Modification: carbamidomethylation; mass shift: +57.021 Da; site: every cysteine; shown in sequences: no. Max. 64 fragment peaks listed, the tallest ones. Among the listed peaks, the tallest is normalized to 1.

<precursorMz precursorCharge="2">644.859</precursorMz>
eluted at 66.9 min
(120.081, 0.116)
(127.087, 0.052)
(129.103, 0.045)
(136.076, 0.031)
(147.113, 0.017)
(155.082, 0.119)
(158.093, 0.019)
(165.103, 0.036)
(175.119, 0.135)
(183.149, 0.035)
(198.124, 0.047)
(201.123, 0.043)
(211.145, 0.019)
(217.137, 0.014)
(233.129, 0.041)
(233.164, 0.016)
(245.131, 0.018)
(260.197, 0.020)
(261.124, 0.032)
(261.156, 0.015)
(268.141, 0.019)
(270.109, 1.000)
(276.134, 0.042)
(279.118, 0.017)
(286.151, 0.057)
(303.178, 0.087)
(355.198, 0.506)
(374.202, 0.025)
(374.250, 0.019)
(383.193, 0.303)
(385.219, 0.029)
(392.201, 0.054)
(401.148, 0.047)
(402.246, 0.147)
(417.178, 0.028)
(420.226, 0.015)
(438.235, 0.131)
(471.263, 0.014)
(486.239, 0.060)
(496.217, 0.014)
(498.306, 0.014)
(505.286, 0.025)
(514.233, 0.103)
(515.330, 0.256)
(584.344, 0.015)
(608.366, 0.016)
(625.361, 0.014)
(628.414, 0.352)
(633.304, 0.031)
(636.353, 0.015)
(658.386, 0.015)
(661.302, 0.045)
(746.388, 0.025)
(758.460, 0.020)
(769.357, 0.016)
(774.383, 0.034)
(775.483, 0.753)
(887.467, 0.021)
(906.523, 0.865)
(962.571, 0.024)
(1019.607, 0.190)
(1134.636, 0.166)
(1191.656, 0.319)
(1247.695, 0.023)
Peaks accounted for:
120.081 → imm F
127.087 → a2
155.082 → b2
158.093 → y1-17
175.119 → y1
217.137 → int(IM-28)
245.131 → int(IM)
270.109 → b3
279.118 → int(MF)
286.151 → y2-17
303.178 → y2
355.198 → a4
383.193 → b4
385.219 → y3-17
392.201 → int(IMF)
402.246 → y3
417.178 → int(GDIM)
486.239 → a5
498.306 → y4-17
505.286 → int(IMFL)
514.233 → b5
515.330 → y4
628.414 → y5
633.304 → a6
661.302 → b6
746.388 → a7
758.460 → y6-17
774.383 → b7
775.483 → y6
887.467 → b8
906.523 → y7
1019.607 → y8
1134.636 → y9
1191.656 → y10
Match: PGDIMFLLVQR
Probability correct: 0.99
Competing matches: none close
PTMs: none
Calculated mass: 1287.7009 Da
Explained intensity: 87%
Protein's organism: Homo sapiens
Residues whose order the peaks leave open: none

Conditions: Material from Homo sapiens was analysed. These are HCD spectra.